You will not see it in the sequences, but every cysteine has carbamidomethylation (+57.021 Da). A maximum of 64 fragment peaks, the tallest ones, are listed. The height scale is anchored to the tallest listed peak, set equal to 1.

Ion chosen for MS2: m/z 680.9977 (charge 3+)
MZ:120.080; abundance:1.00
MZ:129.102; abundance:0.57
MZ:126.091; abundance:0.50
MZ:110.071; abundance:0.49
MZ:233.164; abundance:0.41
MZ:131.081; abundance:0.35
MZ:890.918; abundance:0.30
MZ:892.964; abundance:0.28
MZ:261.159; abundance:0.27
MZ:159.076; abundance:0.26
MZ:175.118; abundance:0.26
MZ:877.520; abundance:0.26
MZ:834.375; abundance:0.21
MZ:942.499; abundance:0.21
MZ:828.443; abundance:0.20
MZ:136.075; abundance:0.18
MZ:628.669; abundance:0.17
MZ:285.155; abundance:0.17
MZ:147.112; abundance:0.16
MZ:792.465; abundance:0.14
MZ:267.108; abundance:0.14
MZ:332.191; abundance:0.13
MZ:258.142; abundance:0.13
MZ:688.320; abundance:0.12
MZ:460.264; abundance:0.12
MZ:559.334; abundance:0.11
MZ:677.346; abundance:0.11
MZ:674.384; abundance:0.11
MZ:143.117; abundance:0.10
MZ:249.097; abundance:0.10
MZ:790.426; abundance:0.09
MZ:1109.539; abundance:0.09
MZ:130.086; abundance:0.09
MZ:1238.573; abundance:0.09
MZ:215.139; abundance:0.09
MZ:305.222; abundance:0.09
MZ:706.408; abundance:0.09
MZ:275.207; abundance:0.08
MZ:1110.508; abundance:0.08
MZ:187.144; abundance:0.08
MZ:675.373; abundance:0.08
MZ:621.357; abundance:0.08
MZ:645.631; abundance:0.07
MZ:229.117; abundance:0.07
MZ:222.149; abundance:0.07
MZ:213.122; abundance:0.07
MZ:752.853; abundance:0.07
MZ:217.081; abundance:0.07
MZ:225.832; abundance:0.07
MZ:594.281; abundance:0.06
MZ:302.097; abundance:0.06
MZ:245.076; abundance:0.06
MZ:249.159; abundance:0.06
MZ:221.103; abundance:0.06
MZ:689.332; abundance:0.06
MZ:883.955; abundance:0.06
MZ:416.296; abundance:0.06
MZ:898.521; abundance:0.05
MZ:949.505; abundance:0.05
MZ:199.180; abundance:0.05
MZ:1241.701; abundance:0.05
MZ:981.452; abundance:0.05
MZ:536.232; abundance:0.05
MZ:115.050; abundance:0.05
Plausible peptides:
1) FLIYEHECFQEELRK (prob. 99%)
Modifications: only the fixed ones | Mass error: -3.0 ppm | Backbone bonds with an ion: 10 of 14 | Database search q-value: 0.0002 | Protein match: INO80 complex subunit E (INO80E, Q8NBZ0) | Position in protein: 24-38
Peaks accounted for:
MZ:120.080; abundance:1.00; label:F immonium
MZ:129.102; abundance:0.57; label:y(1)-H2O
MZ:126.091; abundance:0.50; label:unknown
MZ:110.071; abundance:0.49; label:H immonium
MZ:233.164; abundance:0.41; label:a(2)
MZ:131.081; abundance:0.35; label:unknown
MZ:890.918; abundance:0.30; label:y(13) 2+
MZ:892.964; abundance:0.28; label:unknown
MZ:261.159; abundance:0.27; label:b(2)
MZ:159.076; abundance:0.26; label:unknown
MZ:175.118; abundance:0.26; label:unknown
MZ:877.520; abundance:0.26; label:unknown
MZ:834.375; abundance:0.21; label:y(12) 2+
MZ:942.499; abundance:0.21; label:unknown
MZ:828.443; abundance:0.20; label:unknown
MZ:136.075; abundance:0.18; label:Y immonium
MZ:628.669; abundance:0.17; label:unknown
MZ:285.155; abundance:0.17; label:unknown
MZ:147.112; abundance:0.16; label:y(1)
MZ:792.465; abundance:0.14; label:unknown
MZ:267.108; abundance:0.14; label:unknown
MZ:332.191; abundance:0.13; label:unknown
MZ:258.142; abundance:0.13; label:unknown
MZ:688.320; abundance:0.12; label:y(10) 2+
MZ:460.264; abundance:0.12; label:unknown
MZ:559.334; abundance:0.11; label:unknown
MZ:677.346; abundance:0.11; label:unknown
MZ:674.384; abundance:0.11; label:y(5)
MZ:143.117; abundance:0.10; label:unknown
MZ:249.097; abundance:0.10; label:unknown
MZ:790.426; abundance:0.09; label:unknown
MZ:1109.539; abundance:0.09; label:y(8)
MZ:130.086; abundance:0.09; label:y(1)-NH3
MZ:1238.573; abundance:0.09; label:y(9)
MZ:215.139; abundance:0.09; label:unknown
MZ:305.222; abundance:0.09; label:unknown
MZ:706.408; abundance:0.09; label:unknown
MZ:275.207; abundance:0.08; label:unknown
MZ:1110.508; abundance:0.08; label:unknown
MZ:187.144; abundance:0.08; label:unknown
MZ:675.373; abundance:0.08; label:unknown
MZ:621.357; abundance:0.08; label:unknown
MZ:645.631; abundance:0.07; label:unknown
MZ:229.117; abundance:0.07; label:unknown
MZ:222.149; abundance:0.07; label:unknown
MZ:213.122; abundance:0.07; label:unknown
MZ:752.853; abundance:0.07; label:y(11) 2+
MZ:217.081; abundance:0.07; label:unknown
MZ:225.832; abundance:0.07; label:unknown
MZ:594.281; abundance:0.06; label:y(13) 3+
MZ:302.097; abundance:0.06; label:unknown
MZ:245.076; abundance:0.06; label:unknown
MZ:249.159; abundance:0.06; label:unknown
MZ:221.103; abundance:0.06; label:unknown
MZ:689.332; abundance:0.06; label:unknown
MZ:883.955; abundance:0.06; label:unknown
MZ:416.296; abundance:0.06; label:y(3)
MZ:898.521; abundance:0.05; label:unknown
MZ:949.505; abundance:0.05; label:y(7)
MZ:199.180; abundance:0.05; label:unknown
MZ:1241.701; abundance:0.05; label:unknown
MZ:981.452; abundance:0.05; label:unknown
MZ:536.232; abundance:0.05; label:unknown
MZ:115.050; abundance:0.05; label:unknown

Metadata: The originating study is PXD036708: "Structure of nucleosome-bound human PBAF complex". Sample source (organism): Homo sapiens. Conditions of this sample: strain: Expi293F; material: purified recombinant PBAF complex bound to acetylated nucleosome; treatment: DSS cross-linking with ADP-BeF3. The proteins were cleaved with trypsin. Measured on Q Exactive (HCD).